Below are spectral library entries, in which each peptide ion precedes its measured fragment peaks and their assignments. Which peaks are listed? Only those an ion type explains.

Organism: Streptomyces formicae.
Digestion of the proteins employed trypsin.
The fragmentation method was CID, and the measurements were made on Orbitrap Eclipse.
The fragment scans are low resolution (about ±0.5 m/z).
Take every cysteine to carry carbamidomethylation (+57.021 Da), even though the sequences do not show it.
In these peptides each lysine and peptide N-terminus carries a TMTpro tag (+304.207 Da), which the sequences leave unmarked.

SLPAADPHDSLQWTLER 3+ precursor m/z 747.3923
Masse 505.35 Int. 75 = b(2)+
Masse 602.37 Int. 74 = b(3)+
Masse 642.80 Int. 58 = y(10)++
Masse 648.23 Int. 96 = b(10)++
Masse 682.29 Int. 76 = y(11)-H2O++
Masse 691.35 Int. 809 = y(11)++
Masse 832.34 Int. 88 = y(6)+
Masse 859.53 Int. 1000 = b(6)+
Masse 860.49 Int. 497 = b(6)+ 13C
Masse 945.38 Int. 99 = y(7)+
Masse 1033.48 Int. 73 = b(16)++
Masse 1147.56 Int. 110 = y(9)+
ID confidence: 99%